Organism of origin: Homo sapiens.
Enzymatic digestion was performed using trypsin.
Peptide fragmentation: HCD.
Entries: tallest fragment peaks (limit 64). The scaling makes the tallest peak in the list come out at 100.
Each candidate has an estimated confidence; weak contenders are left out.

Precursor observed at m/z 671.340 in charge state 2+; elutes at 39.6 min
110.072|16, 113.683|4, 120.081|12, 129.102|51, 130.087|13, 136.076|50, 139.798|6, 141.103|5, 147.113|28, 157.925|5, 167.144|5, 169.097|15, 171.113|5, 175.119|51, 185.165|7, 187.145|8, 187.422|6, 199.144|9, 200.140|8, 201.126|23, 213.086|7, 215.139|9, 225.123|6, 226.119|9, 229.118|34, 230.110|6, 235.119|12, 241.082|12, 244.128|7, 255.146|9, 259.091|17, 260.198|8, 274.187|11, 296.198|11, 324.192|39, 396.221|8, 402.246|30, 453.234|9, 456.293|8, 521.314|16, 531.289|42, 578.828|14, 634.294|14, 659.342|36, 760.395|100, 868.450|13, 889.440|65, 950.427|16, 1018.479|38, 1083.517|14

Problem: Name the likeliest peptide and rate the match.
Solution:
#1 [-17.0265]-QLVEETQEQVR (very likely)

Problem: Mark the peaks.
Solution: 175.119 = y1, 274.187 = y2, 402.246 = y3, 531.289 = y4, 659.342 = y5, 760.395 = y6, 889.440 = y7, 1018.479 = y8, 225.123 = b2, 324.192 = b3, 453.234 = b4, 296.198 = a3, 229.118 = internal-VE, 241.082 = internal-EE-18, 259.091 = internal-EE

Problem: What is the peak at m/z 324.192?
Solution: m/z 324.192 represents b3, namely the first 3 residues (QLV), charge 1+.

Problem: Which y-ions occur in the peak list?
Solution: y1, y2, y3, y4, y5, y6, y7 and y8.